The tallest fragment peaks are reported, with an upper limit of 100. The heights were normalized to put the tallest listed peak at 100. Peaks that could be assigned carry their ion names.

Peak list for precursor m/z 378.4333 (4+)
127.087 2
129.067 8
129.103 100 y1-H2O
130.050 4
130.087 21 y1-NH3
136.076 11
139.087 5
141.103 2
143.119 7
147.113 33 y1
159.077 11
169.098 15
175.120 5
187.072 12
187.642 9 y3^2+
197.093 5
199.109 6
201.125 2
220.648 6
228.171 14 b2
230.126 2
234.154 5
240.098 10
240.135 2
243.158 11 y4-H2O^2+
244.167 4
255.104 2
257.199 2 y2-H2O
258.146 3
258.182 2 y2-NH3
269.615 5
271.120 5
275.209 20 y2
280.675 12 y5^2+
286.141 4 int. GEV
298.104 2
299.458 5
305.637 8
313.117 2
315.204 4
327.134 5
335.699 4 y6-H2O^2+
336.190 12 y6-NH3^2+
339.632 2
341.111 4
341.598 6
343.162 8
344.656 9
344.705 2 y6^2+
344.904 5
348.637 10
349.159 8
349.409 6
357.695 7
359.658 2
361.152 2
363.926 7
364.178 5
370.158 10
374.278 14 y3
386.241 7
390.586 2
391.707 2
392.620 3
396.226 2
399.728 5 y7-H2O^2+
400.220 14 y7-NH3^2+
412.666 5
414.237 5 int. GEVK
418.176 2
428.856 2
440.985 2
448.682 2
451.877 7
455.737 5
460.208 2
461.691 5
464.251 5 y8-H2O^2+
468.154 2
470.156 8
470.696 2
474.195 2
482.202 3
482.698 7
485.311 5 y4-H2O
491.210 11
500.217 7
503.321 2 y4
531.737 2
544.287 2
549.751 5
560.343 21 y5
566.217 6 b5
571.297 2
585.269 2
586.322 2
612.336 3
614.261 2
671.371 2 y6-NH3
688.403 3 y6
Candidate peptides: {"VKDAVEQQGEVKK with an iron(III) ion in place of three protons (+52.911 Da) (unlocalised)": "90%"}
Species: Homo sapiens

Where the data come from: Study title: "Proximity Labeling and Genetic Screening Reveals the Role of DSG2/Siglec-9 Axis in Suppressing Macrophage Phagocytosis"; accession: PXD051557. The specimen is from Homo sapiens. The sample: strain: A375 melanoma cell line; material: cells; extract: streptavidin enrichment of biotinylated proteins. Digestion protease: trypsin. Which instrument and fragmentation? Q Exactive and HCD.